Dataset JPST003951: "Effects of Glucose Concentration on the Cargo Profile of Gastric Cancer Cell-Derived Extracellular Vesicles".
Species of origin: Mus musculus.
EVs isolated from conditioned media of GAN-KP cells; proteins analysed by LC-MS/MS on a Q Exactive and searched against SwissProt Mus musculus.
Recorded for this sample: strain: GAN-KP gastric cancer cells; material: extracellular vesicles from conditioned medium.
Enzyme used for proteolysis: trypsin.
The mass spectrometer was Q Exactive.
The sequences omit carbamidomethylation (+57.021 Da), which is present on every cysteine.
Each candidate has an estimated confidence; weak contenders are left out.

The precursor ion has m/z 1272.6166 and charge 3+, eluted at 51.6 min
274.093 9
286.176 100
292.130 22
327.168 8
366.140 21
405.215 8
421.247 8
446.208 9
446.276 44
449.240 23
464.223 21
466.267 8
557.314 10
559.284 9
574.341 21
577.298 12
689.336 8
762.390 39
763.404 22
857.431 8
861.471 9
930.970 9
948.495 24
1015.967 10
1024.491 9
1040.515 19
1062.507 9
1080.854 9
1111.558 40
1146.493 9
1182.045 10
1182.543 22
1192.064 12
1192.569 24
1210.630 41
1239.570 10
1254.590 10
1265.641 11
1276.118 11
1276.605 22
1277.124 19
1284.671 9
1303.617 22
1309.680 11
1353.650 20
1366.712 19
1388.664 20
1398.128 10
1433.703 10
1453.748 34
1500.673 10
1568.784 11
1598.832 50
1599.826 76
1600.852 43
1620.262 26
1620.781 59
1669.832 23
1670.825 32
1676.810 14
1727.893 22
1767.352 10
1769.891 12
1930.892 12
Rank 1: TAIYQPQTHPQPAPYGHCVTDSGVVYSVGMQWLK
Posterior probability: 0.99
Lower-ranked matches: none close
Precursor error: +1.1 ppm
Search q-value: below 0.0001
Observed mass: 3814.828 Da
Fragment ions: 286.176: b3+ | 292.130: internal YQ | 327.168: internal PQT | 405.215: internal IYQ | 421.247: a4+ | 446.276: y3+ | 449.240: b4+ | 464.223: internal PQTH | 557.314: y4-NH3+ | 559.284: b5-H2O+ | 574.341: y4+ | 577.298: b5+ | 689.336: internal PQTHPQ | 762.390: y6+ | 861.471: y7+ | 948.495: y8+ | 1015.967: b18-NH3++ | 1024.491: b18++ | 1040.515: b9+ | 1111.558: y9+ | 1182.045: b21++ | 1182.543: b21++ iso1 | 1192.064: y21++ | 1192.569: y21++ iso1 | 1210.630: y10+ | 1265.641: b11+ | 1276.118: y23++ | 1303.617: b24++ | 1309.680: y11+ | 1366.712: y12+ | 1388.664: y25++ | 1433.703: b13+ | 1453.748: y13+ | 1568.784: y14+ | 1620.262: y29++ | 1669.832: y15+ | 1670.825: y15+ iso1 | 1676.810: b15-NH3+